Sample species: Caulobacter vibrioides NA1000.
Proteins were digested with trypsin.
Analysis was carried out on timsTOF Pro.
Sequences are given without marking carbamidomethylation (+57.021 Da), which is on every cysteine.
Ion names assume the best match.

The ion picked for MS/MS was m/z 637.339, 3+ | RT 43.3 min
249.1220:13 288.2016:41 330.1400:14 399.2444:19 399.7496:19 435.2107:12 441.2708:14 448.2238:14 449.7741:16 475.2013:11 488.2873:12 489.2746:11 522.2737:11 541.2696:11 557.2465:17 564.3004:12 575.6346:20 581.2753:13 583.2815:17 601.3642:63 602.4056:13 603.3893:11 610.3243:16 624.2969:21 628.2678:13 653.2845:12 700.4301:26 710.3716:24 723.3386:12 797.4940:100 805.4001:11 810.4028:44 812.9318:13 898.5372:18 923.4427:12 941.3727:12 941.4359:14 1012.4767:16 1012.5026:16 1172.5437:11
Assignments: 288.2016 y2, 488.2873 y4, 601.3642 y5, 700.4301 y6, 797.4940 y7, 399.2444 y7(2+), 898.5372 y8, 449.7741 y8(2+), 610.3243 b7, 810.4028 b9, 941.4359 b10, 1012.4767 b11, 923.4427 b10-H2O, 399.7496 y7(2+) iso1
Plausible peptides: {"APTPTAAAEMATPVLAELR": "99%"}
PTMs: none | Calculated mass: 1908.9979 Da | Matched intensity: 54%